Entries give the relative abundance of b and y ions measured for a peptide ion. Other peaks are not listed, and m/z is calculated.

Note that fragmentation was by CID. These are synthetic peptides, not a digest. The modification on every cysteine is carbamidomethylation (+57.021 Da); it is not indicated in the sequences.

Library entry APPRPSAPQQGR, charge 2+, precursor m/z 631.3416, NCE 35
[
[232.14,13] "y2"
[266.15,15] "b3"
[339.19,12] "b7^2"
[360.20,22] "y3"
[372.19,7] "y7^2"
[387.72,3] "b8^2"
[420.72,9] "y8^2"
[422.25,201] "b4"
[451.75,12] "b9^2"
[488.26,17] "y4"
[498.77,23] "y9^2"
[515.78,47] "b10^2"
[519.30,14] "b5"
[544.29,25] "b11^2"
[547.30,151] "y10^2"
[585.31,117] "y5"
[595.82,148] "y11^2"
[606.34,74] "b6"
[656.35,47] "y6"
[677.37,167] "b7"
[743.38,28] "y7"
[774.43,21] "b8"
[840.43,999] "y8"
[902.48,118] "b9"
[996.53,116] "y9"
[1030.54,51] "b10"
[1087.56,109] "b11"
[1093.59,13] "y10"
]

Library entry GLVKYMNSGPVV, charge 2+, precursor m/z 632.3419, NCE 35
[
[217.15,2] "y2"
[270.18,30] "b3"
[314.21,38] "y3"
[371.23,20] "y4"
[398.28,43] "b4"
[447.23,3] "b8^2"
[458.26,53] "y5"
[524.27,52] "b10^2"
[547.29,45] "y10^2"
[561.34,51] "b5"
[572.30,125] "y6"
[573.80,999] "b11^2"
[603.83,36] "y11^2"
[692.38,153] "b6"
[703.34,38] "y7"
[806.42,90] "b7"
[866.41,71] "y8"
[893.45,53] "b8"
[950.48,72] "b9"
[994.50,39] "y9"
[1047.53,9] "b10"
[1093.57,14] "y10"
[1146.60,14] "b11"
[1206.66,1] "y11"
]

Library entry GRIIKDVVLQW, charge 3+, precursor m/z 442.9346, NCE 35
[
[164.11,1] "b3^2"
[205.10,263] "y1"
[214.13,9] "b2"
[284.70,10] "b5^2"
[327.21,21] "b3"
[333.16,45] "y2"
[342.21,8] "b6^2"
[391.75,68] "b7^2"
[444.25,1] "y7^2"
[446.24,1] "y3"
[497.82,192] "b9^2"
[500.79,1] "y8^2"
[545.31,15] "y4"
[557.34,3] "y9^2"
[561.85,999] "b10^2"
[568.39,14] "b5"
[635.39,8] "y10^2"
[644.38,3] "y5"
[683.42,23] "b6"
[759.40,3] "y6"
[782.49,2] "b7"
[881.56,1] "b8"
[887.50,1] "y7"
[994.64,2] "b9"
]

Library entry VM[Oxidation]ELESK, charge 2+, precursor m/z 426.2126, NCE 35
[
[147.11,240] "y1"
[234.14,439] "y2"
[247.11,236] "b2"
[303.16,57] "y5^2"
[363.19,166] "y3"
[376.15,397] "b3"
[376.68,397] "y6^2"
[476.27,171] "y4"
[489.24,90] "b4"
[605.31,999] "y5"
[618.28,498] "b5"
[705.31,269] "b6"
[752.35,271] "y6"
]

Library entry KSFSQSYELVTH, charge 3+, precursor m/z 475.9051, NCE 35
[
[156.08,107] "y1"
[178.60,9] "y3^2"
[182.10,1] "b3^2"
[216.13,20] "b2"
[235.14,189] "y4^2"
[257.12,271] "y2"
[289.65,44] "b5^2"
[299.66,87] "y5^2"
[333.17,133] "b6^2"
[356.19,743] "y3"
[363.20,60] "b3"
[381.20,264] "y6^2"
[414.70,287] "b7^2"
[424.71,100] "y7^2"
[450.23,84] "b4"
[469.28,559] "y4"
[479.22,4] "b8^2"
[488.74,14] "y8^2"
[532.26,46] "y9^2"
[535.76,413] "b9^2"
[578.29,167] "b5"
[585.30,174] "b10^2"
[598.32,999] "y5"
[605.79,19] "y10^2"
[635.82,48] "b11^2"
[649.31,70] "y11^2"
[665.33,292] "b6"
[761.38,133] "y6"
[828.39,160] "b7"
[848.41,76] "y7"
[957.43,140] "b8"
[976.47,1] "y8"
[1063.51,1] "y9"
[1070.52,14] "b9"
]

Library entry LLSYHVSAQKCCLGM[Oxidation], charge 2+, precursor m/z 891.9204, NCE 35
[
[314.21,24] "b3"
[336.16,44] "y3"
[436.24,25] "b8^2"
[456.69,8] "y7^2"
[477.27,58] "b4"
[492.21,11] "y8^2"
[496.19,53] "y4"
[500.27,16] "b9^2"
[535.73,17] "y9^2"
[564.31,30] "b10^2"
[585.26,16] "y10^2"
[614.33,272] "b5"
[644.33,38] "b11^2"
[653.79,242] "y11^2"
[656.22,212] "y5"
[713.40,804] "b6"
[724.34,70] "b12^2"
[735.32,275] "y12^2"
[778.84,569] "y13^2"
[780.89,639] "b13^2"
[784.32,429] "y6"
[800.43,278] "b7"
[809.40,377] "b14^2"
[871.47,281] "b8"
[912.37,160] "y7"
[983.41,265] "y8"
[999.53,543] "b9"
[1070.44,999] "y9"
[1127.62,165] "b10"
[1169.51,398] "y10"
[1287.65,40] "b11"
[1306.57,166] "y11"
[1447.68,75] "b12"
[1469.63,20] "y12"
[1560.77,34] "b13"
[1617.79,2] "b14"
]

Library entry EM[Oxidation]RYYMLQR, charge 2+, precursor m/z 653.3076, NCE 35
[
[274.15,3] "y4^2"
[277.09,6] "b2"
[303.18,13] "y2"
[380.16,6] "b5^2"
[416.26,32] "y3"
[433.19,20] "b3"
[437.22,17] "y6^2"
[502.22,16] "b7^2"
[515.27,50] "y7^2"
[547.30,35] "y4"
[566.25,42] "b8^2"
[588.79,999] "y8^2"
[596.25,40] "b4"
[710.37,27] "y5"
[759.31,18] "b5"
[873.43,66] "y6"
[890.35,23] "b6"
[1003.44,20] "b7"
[1029.53,17] "y7"
[1131.50,46] "b8"
[1176.57,7] "y8"
]

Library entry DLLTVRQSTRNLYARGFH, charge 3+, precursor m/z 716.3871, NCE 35
[
[229.12,122] "b2"
[294.16,13] "y5^2"
[303.15,33] "y2"
[342.20,106] "b3"
[360.17,137] "y3"
[375.69,39] "y6^2"
[432.23,37] "y7^2"
[443.25,77] "b4"
[457.26,34] "b8^2"
[489.25,49] "y8^2"
[516.27,60] "y4"
[542.32,57] "b5"
[567.30,105] "y9^2"
[585.83,458] "b10^2"
[587.30,235] "y5"
[617.83,249] "y10^2"
[642.85,277] "b11^2"
[661.34,238] "y11^2"
[698.42,999] "b6"
[699.40,673] "b12^2"
[725.37,111] "y12^2"
[750.37,211] "y6"
[780.93,162] "b13^2"
[803.42,155] "y13^2"
[816.45,276] "b14^2"
[826.48,801] "b7"
[863.45,201] "y7"
[903.48,119] "y15^2"
[913.51,104] "b8"
[923.01,71] "b16^2"
[977.50,309] "y8"
[996.54,311] "b17^2"
[1014.56,40] "b9"
[1016.56,146] "y17^2"
[1133.60,10] "y9"
[1170.66,17] "b10"
[1234.64,31] "y10"
[1284.70,1] "b11"
[1321.68,4] "y11"
[1449.73,3] "y12"
[1631.89,6] "b14"
]

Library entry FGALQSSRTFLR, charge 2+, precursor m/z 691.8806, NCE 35
[
[205.10,191] "b2"
[276.13,377] "b3"
[288.20,57] "y2"
[389.22,106] "b4"
[390.23,46] "y6^2"
[424.22,31] "b8^2"
[433.75,39] "y7^2"
[435.27,138] "y3"
[474.75,34] "b9^2"
[497.78,109] "y8^2"
[517.28,93] "b5"
[536.32,462] "y4"
[548.28,46] "b10^2"
[554.32,80] "y9^2"
[589.84,112] "y10^2"
[604.31,74] "b6"
[604.82,74] "b11^2"
[618.35,142] "y11^2"
[692.42,5] "y5"
[779.45,78] "y6"
[847.44,222] "b8"
[866.48,113] "y7"
[948.49,139] "b9"
[994.54,63] "y8"
[1095.56,251] "b10"
[1107.63,18] "y9"
[1178.66,12] "y10"
[1208.64,999] "b11"
[1235.69,41] "y11"
]

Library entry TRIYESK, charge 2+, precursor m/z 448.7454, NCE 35
[
[147.11,54] "y1"
[234.14,494] "y2"
[258.16,23] "b2"
[320.17,28] "y5^2"
[332.18,14] "b5^2"
[363.19,17] "y3"
[371.24,94] "b3"
[375.69,33] "b6^2"
[398.22,43] "y6^2"
[526.25,24] "y4"
[534.30,77] "b4"
[639.33,58] "y5"
[663.35,999] "b5"
[750.38,145] "b6"
]

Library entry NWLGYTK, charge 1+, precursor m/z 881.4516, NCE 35
[
[248.16,14] "y2"
[301.13,212] "b2"
[411.22,189] "y3"
[414.21,227] "b3"
[468.25,999] "y4"
[471.24,223] "b4"
[581.33,997] "y5"
[634.30,356] "b5"
[735.35,415] "b6"
[767.41,334] "y6"
]

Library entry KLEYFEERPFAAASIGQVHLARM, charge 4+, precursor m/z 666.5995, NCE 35
[
[186.12,1] "b3^2"
[189.10,1] "y3^2"
[242.19,33] "b2"
[285.49,5] "y7^3"
[304.50,7] "y8^3"
[306.16,36] "y2"
[314.17,163] "y5^2"
[341.18,16] "b5^2"
[342.20,13] "y9^3"
[363.71,70] "y6^2"
[365.85,5] "b8^3"
[371.21,37] "y10^3"
[371.23,37] "b3"
[377.20,180] "y3"
[398.20,10] "b9^3"
[427.74,27] "y7^2"
[442.24,21] "y13^3"
[447.23,22] "b10^3"
[456.25,89] "y8^2"
[470.23,11] "b7^2"
[490.28,342] "y4"
[491.27,112] "y14^3"
[494.59,14] "b12^3"
[512.79,74] "y9^2"
[518.26,36] "b13^3"
[523.62,38] "y15^3"
[534.29,57] "b4"
[547.28,28] "b14^3"
[548.28,123] "b8^2"
[556.31,80] "y10^2"
[575.65,146] "y16^3"
[584.97,68] "b15^3"
[591.82,122] "y11^2"
[627.34,648] "y5"
[627.34,648] "y12^2"
[646.66,34] "b17^3"
[670.34,14] "b10^2"
[679.69,118] "b18^3"
[681.36,41] "b5"
[705.86,64] "b11^2"
[710.70,267] "y19^3"
[725.37,241] "b19^3"
[726.41,299] "y6"
[736.40,32] "y14^2"
[741.37,97] "b12^2"
[765.06,440] "y20^3"
[776.89,169] "b13^2"
[784.92,124] "y15^2"
[786.75,59] "b21^3"
[810.40,237] "b6"
[820.41,343] "b14^2"
[838.78,30] "b22^3"
[845.77,999] "y22^3"
[854.47,143] "y7"
[862.97,50] "y16^2"
[876.95,68] "b15^2"
[905.46,160] "b16^2"
[911.49,314] "y8"
[927.49,59] "y17^2"
[939.45,37] "b7"
[969.49,364] "b17^2"
[992.02,26] "y18^2"
[1019.03,231] "b18^2"
[1024.57,81] "y9"
[1065.55,86] "y19^2"
[1087.56,8] "b19^2"
[1095.55,18] "b8"
[1111.60,59] "y10"
[1144.10,1] "b20^2"
[1147.08,69] "y20^2"
[1179.62,2] "b21^2"
[1182.64,20] "y11"
[1192.60,6] "b9"
[1211.60,8] "y21^2"
[1253.68,11] "y12"
[1257.67,3] "b22^2"
[1324.72,2] "y13"
[1339.67,2] "b10"
[1410.71,4] "b11"
[1471.78,1] "y14"
[1481.74,1] "b12"
[1552.78,3] "b13"
[1568.84,4] "y15"
[1809.92,1] "b16"
]

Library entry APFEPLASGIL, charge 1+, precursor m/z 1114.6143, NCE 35
[
[316.17,3] "b3"
[445.21,37] "b4"
[460.28,8] "y5"
[542.26,12] "b5"
[573.36,3] "y6"
[655.34,224] "b6"
[670.41,354] "y7"
[726.38,235] "b7"
[799.46,77] "y8"
[813.41,143] "b8"
[870.44,178] "b9"
[946.52,16] "y9"
[983.52,999] "b10"
[1043.58,21] "y10"
]